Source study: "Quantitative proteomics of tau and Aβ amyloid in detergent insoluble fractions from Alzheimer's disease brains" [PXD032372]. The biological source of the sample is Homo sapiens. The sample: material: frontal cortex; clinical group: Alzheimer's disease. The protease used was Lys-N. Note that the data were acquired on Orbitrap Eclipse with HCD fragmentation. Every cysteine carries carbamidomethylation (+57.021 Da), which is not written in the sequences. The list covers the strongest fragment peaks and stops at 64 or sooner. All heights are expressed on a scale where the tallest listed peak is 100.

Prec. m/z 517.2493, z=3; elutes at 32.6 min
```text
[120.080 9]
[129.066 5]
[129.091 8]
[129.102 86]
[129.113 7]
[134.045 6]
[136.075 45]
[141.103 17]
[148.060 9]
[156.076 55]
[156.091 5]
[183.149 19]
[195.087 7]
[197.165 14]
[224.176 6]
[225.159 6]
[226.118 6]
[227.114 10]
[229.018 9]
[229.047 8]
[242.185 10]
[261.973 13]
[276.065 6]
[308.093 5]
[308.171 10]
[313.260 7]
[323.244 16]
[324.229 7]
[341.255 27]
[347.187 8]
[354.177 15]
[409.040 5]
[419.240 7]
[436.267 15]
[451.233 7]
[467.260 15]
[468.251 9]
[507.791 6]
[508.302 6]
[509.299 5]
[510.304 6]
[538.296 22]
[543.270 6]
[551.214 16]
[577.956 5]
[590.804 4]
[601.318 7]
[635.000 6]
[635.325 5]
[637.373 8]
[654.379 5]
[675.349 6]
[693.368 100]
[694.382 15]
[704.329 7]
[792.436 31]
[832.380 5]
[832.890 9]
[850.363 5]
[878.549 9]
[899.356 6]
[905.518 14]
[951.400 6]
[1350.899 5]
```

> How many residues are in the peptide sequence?
13 amino acid residues.

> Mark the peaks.
148.06 y1 +E | 308.09 y2 +C | 551.21 y4 +KD | 850.36 y7 +DAI | 951.40 y8 +T | 242.19 b2 +KL | 436.27 b4 +GH | 224.18 b2-H2O | 225.16 b2-NH3 | 141.10 b3-H2O²⁺ | 419.24 b4-NH3 | 136.08 Y immonium

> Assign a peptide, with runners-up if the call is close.
KLGHYTDAIKDCE
Assignment confidence: 99%
Probable second peptide in the scan: KLVPQQLAH, charge 2, m/z 517.31; its peaks: 156.08 y1 | 227.11 y2 | 341.26 b3 | 693.37 y6 | 792.44 y7 | 878.55 b8 | 905.52 y8